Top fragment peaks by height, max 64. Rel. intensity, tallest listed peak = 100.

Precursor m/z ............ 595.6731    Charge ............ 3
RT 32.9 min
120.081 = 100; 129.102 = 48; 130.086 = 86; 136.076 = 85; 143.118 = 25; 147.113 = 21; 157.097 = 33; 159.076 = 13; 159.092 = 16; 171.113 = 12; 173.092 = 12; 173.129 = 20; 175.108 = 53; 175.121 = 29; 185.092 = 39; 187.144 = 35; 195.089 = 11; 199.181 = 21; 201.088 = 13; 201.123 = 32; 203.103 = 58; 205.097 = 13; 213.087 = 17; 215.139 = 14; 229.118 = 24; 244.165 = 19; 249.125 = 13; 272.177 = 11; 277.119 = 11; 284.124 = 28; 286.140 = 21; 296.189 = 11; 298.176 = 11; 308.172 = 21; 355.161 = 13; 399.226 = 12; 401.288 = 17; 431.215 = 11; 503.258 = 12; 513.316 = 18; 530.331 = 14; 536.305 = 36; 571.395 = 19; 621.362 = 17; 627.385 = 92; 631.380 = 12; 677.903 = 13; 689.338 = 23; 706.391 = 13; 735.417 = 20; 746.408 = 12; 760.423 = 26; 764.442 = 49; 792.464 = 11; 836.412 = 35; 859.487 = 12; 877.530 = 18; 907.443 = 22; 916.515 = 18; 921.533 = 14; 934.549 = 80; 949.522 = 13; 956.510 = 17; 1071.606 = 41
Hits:
1) TTIDLGIHGLHPELIR (prob. 99%)
Molecular formula: C80H133N23O23; Calculated monoisotopic mass: 1783.9945 Da; Precursor error: +1.7 ppm
Peak assignments:
175.108,a2
175.121,y1
185.092,b2-H2O
203.103,b2
286.140,DLG internal
298.176,b3-H2O
308.172,GIH internal
399.226,IDLG internal
401.288,y3
431.215,b4
530.331,y4
536.305,y9 2+
621.362,y11 2+
627.385,y5
677.903,y12 2+
735.417,y13 2+
764.442,y6
877.530,y7
934.549,y8
1071.606,y9
Apparently also in the isolation window: DPAAFWADAAR, charge 2, m/z 595.78; its peaks: b2 213.087, b3 284.124, b4 355.161, y5 503.258, y6 689.338, y7 836.412, y8 907.443

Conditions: Digestion of the proteins employed trypsin. The instrument was Q Exactive HF, and the fragmentation method was HCD.